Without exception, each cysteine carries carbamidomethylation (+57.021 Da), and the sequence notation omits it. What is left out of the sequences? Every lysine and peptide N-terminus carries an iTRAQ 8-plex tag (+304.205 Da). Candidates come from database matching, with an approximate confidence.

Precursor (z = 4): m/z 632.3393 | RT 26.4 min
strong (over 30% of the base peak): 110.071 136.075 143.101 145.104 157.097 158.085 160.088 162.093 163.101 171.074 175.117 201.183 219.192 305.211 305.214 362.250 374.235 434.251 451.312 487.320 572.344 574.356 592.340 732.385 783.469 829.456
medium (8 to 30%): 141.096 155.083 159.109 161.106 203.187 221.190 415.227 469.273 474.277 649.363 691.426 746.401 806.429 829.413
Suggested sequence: SLSVDETDKNPCGAGIVR (90%)
Modifications: only the fixed ones
Formula: C92[13C]14H180N30[15N]2O36S
Theoretical neutral mass: 2525.3369 Da
Intensity explained: 25%
Source protein: Cordon-bleu ubiquitin-like domain-containing protein (COBLL1, A0ABI7ZK83)
Protein positions: 413-430
Neutral mass: 2525.328 Da
Peak identities: 572.344 is y6 | 175.117 is y1 | 305.211 is cleaved tag | 732.385 is y7 | 574.356 is b3-H2O | 487.320 is b2-H2O | 691.426 is b4 | 415.227 is y8++

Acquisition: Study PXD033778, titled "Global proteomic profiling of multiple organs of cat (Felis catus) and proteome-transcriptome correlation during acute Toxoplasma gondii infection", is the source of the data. Derived from Felis catus. Experimental condition: time: 7 days post-infection. Proteins were cut into peptides with trypsin. What were the spectra measured on? TripleTOF 5600.